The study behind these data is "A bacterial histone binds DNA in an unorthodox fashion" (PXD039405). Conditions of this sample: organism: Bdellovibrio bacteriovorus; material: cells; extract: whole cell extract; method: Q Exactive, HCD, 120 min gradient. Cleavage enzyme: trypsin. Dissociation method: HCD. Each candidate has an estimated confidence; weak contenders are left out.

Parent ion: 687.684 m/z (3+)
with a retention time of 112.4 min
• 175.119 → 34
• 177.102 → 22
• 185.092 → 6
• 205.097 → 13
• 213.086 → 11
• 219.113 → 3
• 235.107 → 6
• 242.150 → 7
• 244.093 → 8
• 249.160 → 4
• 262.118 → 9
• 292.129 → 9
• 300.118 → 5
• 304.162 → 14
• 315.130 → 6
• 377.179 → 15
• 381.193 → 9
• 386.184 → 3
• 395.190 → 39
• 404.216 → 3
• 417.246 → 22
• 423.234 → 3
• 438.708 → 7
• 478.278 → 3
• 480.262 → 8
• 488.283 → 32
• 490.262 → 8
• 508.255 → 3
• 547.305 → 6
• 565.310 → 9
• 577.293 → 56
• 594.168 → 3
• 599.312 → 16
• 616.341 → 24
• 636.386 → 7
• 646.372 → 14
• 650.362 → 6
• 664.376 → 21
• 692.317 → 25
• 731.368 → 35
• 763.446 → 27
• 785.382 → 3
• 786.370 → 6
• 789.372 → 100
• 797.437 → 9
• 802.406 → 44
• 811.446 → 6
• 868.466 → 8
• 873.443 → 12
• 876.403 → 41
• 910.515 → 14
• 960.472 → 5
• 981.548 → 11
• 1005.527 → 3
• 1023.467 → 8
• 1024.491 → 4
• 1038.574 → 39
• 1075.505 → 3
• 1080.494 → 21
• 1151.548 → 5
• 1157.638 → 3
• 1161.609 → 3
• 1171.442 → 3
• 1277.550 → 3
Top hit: IGAVHSVVFAGFSPDSISDR
Conf.: high, 99%
Modified residues: none
Elemental formula: C92H141N25O29
Explained intensity: 61%
Cleavages seen: 15 of 19
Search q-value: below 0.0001
From protein: Acetyl-coenzyme A synthetase (acsA, Q6MNF1)
Taxon: Bdellovibrio bacteriovorus
Residues whose order the peaks leave open: I1-A3, V4-H5, S18-D19
Matched peaks: y1 175.12, y3 377.18, y4 490.26, y5 577.29, y6 692.32, y7 789.37, y7++ 395.19, y8 876.40, y8++ 438.71, y9 1023.47, y10 1080.49, b3 242.15, b5 478.28, b6 565.31, b7 664.38, b8 763.45, b9 910.52, b10 981.55, b11 1038.57, y7-H2O++ 386.18, b6-H2O 547.31, b7-H2O 646.37, a7 636.39, int. SP 185.09, int. PD 213.09, int. FA 219.11, int. FS 235.11, int. GFS 292.13, int. SPD 300.12, int. VHSV 423.23
Probably mixed in: GFGFVEM(+15.99)SDDSAADQAIER, 3+, precursor 687.63. Ions: b2 205.10, b3 262.12, y2 304.16, y3 417.25, y4 488.28, b5 508.26, y5 616.34, y6 731.37, y7 802.41, y8 873.44, y9 960.47, y10 1075.51